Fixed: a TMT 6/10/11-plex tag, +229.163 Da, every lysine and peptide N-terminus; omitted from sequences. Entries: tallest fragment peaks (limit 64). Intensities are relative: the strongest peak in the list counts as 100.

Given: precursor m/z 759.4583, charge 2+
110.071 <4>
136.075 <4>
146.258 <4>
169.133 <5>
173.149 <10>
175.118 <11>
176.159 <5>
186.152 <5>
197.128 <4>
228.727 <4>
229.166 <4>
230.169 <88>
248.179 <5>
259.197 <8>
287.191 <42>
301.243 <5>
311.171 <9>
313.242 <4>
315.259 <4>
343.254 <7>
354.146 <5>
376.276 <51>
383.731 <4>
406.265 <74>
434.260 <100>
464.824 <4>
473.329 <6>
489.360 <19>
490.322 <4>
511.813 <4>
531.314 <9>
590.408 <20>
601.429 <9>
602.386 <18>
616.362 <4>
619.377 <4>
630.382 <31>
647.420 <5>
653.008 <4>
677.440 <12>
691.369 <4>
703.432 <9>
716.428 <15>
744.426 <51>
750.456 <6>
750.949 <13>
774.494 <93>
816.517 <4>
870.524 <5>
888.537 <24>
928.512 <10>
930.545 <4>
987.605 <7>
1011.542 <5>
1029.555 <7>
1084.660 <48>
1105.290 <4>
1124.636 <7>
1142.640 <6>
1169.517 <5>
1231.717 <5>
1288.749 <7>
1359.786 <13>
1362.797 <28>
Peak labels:
169.133 internal PV-CO
197.128 internal PV
230.169 intact tag
259.197 a1
287.191 b1
311.171 internal PVN
376.276 y1
406.265 a2
434.260 b2
489.360 y2
531.314 b3
590.408 y3
602.386 a4
616.362 y9++
630.382 b4
677.440 y4
716.428 a5
744.426 b5
750.456 prec-H2O++
750.949 prec-NH3++
774.494 y5
870.524 y6-H2O
888.537 y6
928.512 b7
987.605 y7
1011.542 b8-H2O
1029.555 b8
1084.660 y8
1124.636 b9-H2O
1142.640 b9
1231.717 y9
Proposed peptides: {"GFPVNPSTLK": "very strong"}
Modified residues: only the fixed ones | Elemental formula: C65[13C]8H118N14[15N]2O18 | Cleavages seen: 9 of 9

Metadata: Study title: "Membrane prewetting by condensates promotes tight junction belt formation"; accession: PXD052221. This one is from Canis lupus familiaris. Sample conditions: strain: MDCK-II. The enzyme used for digestion was trypsin. Acquired on Orbitrap Fusion Lumos.